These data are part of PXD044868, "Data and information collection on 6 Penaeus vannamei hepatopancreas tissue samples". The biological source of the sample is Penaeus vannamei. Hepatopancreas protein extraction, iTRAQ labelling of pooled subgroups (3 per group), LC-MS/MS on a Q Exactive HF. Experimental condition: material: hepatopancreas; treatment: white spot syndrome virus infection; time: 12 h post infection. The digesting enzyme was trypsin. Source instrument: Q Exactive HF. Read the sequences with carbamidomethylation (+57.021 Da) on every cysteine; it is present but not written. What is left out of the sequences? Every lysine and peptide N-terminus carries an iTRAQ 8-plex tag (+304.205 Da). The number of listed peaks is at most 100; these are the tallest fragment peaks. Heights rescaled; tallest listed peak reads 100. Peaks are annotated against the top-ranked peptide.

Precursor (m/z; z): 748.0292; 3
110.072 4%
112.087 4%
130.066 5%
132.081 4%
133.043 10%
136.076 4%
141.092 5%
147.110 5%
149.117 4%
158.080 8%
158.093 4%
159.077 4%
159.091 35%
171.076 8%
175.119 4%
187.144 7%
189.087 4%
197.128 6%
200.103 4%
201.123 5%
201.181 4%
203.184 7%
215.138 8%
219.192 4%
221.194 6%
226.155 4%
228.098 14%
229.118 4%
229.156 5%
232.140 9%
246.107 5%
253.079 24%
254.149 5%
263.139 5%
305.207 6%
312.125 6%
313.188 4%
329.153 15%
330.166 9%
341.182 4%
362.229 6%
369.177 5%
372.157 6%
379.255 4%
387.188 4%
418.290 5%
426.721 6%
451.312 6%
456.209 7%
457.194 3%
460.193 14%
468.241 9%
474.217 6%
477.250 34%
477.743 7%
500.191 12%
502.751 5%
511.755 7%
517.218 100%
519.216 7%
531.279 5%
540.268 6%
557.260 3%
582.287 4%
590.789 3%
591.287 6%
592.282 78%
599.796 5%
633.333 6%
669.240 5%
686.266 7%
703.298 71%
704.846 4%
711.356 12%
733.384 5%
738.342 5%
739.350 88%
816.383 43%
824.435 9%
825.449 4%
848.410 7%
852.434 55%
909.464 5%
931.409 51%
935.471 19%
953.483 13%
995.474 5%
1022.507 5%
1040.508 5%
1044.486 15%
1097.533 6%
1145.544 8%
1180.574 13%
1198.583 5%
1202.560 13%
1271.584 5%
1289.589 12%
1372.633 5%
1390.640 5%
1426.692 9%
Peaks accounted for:
| m/z | ion |
|---|---|
| 175.119 | y1 |
| 232.140 | y2 |
| 329.153 | y3 |
| 460.193 | y4 |
| 517.218 | y5 |
| 703.298 | y6 |
| 816.383 | y7 |
| 931.409 | y8 |
| 1044.486 | y9 |
| 1145.544 | y10 |
| 1202.560 | y11 |
| 1289.589 | y12 |
| 1390.640 | y13 |
| 362.229 | b1 |
| 477.250 | b2 |
| 592.282 | b3 |
| 739.350 | b4 |
| 852.434 | b5 |
| 953.483 | b6 |
| 1040.508 | b7 |
| 1097.533 | b8 |
| 1198.583 | b9 |
| 1426.692 | b11 |
| 158.093 | y1-17 |
| 312.125 | y3-17 |
| 500.191 | y5-17 |
| 686.266 | y6-17 |
| 457.194 | y8-18^2 |
| 1271.584 | y12-18 |
| 1372.633 | y13-18 |
| 935.471 | b6-18 |
| 1022.507 | b7-18 |
| 1180.574 | b9-18 |
| 711.356 | a4 |
| 824.435 | a5 |
| 159.077 | GT internal |
| 171.076 | TS-18 internal |
| 187.144 | LT-28 internal |
| 189.087 | TS internal |
| 197.128 | LT-18 internal |
| 201.123 | LD-28 internal |
| 215.138 | LT internal |
| 228.098 | TSG-18 internal |
| 229.118 | LD internal |
| 246.107 | TSG internal |
| 330.166 | TLD internal |
| 387.188 | GTLD internal |
| 112.087 | imm(R-17) |
| 159.091 | imm(W) |
Putative peptide: GDDFLTSGTLDLWGMN[-17.0265]GR
P(correct): 0.75
Precursor neutral mass: 2241.066 Da